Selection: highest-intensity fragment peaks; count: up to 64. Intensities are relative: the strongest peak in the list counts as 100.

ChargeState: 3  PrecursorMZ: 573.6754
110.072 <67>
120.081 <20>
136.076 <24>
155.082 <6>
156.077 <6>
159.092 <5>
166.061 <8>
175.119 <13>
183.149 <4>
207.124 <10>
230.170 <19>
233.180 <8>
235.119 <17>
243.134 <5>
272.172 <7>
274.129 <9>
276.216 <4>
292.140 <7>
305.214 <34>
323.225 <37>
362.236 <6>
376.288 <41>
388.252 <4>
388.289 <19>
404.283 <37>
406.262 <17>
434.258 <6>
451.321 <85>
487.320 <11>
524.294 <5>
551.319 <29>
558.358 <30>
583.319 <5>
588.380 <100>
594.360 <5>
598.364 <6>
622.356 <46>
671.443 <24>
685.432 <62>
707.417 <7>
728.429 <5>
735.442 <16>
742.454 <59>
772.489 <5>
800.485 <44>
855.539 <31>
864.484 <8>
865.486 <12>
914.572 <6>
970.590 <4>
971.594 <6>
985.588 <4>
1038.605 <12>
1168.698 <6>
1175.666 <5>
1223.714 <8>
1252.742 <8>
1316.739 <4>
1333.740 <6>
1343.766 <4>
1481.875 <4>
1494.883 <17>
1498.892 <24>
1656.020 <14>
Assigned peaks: 110.07 immonium H, 155.08 int. GP, 207.12 int. PH-CO, 235.12 int. PH, 243.13 int. LE, 292.14 int. GPH, 305.21 cleaved tag, 376.29 a1, 404.28 b1, 451.32 y1, 487.32 b2-CH4SO, 551.32 b2, 558.36 b3-CH4SO, 588.38 y2, 594.36 a3, 622.36 b3, 671.44 b4-CH4SO, 685.43 y3, 735.44 b4, 742.45 y4, 800.49 b5-CH4SO, 855.54 y5, 864.48 b5, 970.59 b7-CH4SO, 1168.70 y8
Top candidate: [TMTpro]-VM[Oxidation]ALELGPHK[TMTpro], probability 99%
Modified residues: a TMTpro tag on the N-terminus, oxidation on M2 and a TMTpro tag on K10 | Theoretical neutral mass: 1718.0046 Da | Mass error: -0.1 ppm | Protein's organism: Homo sapiens

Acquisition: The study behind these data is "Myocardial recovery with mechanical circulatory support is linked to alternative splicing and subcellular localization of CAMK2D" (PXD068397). The sample originates from Homo sapiens. Peptides were produced with trypsin as the protease. Run on Q Exactive HF-X. Peaks come from MaxQuant's processed lists, in which most multiply charged fragments are given as 1+.